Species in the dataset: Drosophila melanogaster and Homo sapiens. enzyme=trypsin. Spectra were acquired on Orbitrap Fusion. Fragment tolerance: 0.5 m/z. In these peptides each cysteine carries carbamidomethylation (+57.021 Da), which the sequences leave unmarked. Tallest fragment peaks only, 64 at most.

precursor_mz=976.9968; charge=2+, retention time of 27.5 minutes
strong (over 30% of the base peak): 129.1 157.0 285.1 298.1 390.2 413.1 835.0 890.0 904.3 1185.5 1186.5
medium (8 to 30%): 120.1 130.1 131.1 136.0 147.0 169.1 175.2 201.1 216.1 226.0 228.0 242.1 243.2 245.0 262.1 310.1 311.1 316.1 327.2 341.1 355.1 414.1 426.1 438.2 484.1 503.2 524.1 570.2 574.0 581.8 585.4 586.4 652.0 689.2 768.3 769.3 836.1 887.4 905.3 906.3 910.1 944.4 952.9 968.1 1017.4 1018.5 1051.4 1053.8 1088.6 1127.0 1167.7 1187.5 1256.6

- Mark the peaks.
  m/z 175.2: y1+
m/z 262.1: y2+
m/z 390.2: y3+
m/z 503.2: y4+
m/z 689.2: y5+
m/z 904.3: y7+
m/z 1017.4: y8+
m/z 1088.6: y9+
m/z 1185.5: y10+
m/z 1256.6: y11+
m/z 835.0: y15++
m/z 157.0: b2+
m/z 285.1: b3+
m/z 768.3: b8+
m/z 245.0: y2-NH3+
m/z 129.1: a2+
m/z 968.1: prec-H2O++
m/z 905.3: y7+ M+1

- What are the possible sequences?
    GVQPAEDAPAISQWIQSR - 99%

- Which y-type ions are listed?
  y1, y2, y3, y4, y5, y7, y8, y9, y10, y11 and y15.

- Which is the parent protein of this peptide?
  FI06413p (pira, Q9VYJ5, Drosophila melanogaster), residues 254 to 271 (not unique: other genes encoding it, 1).

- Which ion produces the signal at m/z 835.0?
  mz=835.0; ion=y15++; description=the last 15 residues (PAEDAPAISQWIQSR), charge 2+